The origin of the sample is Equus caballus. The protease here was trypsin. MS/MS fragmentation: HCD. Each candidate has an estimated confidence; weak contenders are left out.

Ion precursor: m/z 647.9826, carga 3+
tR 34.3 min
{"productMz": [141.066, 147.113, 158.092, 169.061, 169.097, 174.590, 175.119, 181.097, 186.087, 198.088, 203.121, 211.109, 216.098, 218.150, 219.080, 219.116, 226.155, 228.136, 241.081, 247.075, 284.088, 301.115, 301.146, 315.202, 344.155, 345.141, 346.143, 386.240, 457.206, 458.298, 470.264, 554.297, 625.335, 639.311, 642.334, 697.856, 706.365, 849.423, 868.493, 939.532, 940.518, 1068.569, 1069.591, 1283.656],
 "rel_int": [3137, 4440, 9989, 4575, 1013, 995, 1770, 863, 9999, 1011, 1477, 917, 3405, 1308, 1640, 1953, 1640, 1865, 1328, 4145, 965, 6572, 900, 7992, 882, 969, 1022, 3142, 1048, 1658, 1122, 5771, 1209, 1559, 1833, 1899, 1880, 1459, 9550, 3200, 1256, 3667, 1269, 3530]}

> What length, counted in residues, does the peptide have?
A total of 18 residues.

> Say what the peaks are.
y1 147.11; a2 158.09; b2-NH3 169.06; AP internal 169.10; b2 186.09; QS-H2O internal 198.09; QS internal 216.10; y2 218.15; DM-CO internal 219.08; PK internal 226.16; VQ internal 228.14; DM internal 247.08; b3-NH3 284.09; b3 301.12; y3 315.20; QSQ internal 344.16; SQE internal 345.14; DMV internal 346.14; y4 386.24; y9++ 470.26; PKQEA internal 554.30; y6-H2O 625.34; y12++ 642.33; y13-NH3++ 697.86; y13++ 706.37; y8 868.49; y9 939.53; y10 1068.57; y12 1283.66

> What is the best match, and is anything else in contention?
NADMVQSQEAPKQEAPAK - confident, 99%

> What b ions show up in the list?
b2 and b3.